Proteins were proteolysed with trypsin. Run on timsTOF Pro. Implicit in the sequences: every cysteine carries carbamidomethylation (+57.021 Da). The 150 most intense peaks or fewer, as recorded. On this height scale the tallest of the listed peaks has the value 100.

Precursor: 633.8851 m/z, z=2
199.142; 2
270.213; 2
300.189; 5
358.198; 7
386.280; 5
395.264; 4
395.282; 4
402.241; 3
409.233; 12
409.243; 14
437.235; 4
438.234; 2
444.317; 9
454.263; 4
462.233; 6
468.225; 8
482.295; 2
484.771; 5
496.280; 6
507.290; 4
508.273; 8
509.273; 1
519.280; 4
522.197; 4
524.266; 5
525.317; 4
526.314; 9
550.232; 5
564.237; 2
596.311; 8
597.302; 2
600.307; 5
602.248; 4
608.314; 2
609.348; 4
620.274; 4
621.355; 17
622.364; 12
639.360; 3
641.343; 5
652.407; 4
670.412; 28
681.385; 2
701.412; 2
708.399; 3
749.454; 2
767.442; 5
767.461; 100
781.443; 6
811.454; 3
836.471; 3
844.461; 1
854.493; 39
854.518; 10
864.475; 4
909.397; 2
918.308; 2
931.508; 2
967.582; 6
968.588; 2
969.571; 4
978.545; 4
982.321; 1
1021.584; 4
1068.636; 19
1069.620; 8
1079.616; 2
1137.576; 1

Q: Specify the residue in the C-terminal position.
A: It is lysine (K).

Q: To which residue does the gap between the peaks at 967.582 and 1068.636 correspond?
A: Gap 101.054: threonine (T), residue mass 101.048.

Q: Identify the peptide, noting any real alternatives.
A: VVTLSPPELAIK
Match confidence: near certain, 99%

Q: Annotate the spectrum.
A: 199.14 b2; 300.19 b3; 395.26 b4-H2O; 437.24 internal PPEL; 444.32 y4; 482.30 b5-H2O; 508.27 internal PPELA; 509.27 internal PPELA M+1; 621.36 internal PPELAI; 622.36 internal PPELAI M+1; 652.41 y6-H2O; 670.41 y6; 749.45 y7-H2O; 767.46 y7; 836.47 y8-H2O; 854.49 y8; 967.58 y9; 968.59 y9 M+1; 1068.64 y10

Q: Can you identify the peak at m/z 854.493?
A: m/z 854.493 represents y8, namely the last 8 residues (SPPELAIK), charge 1+.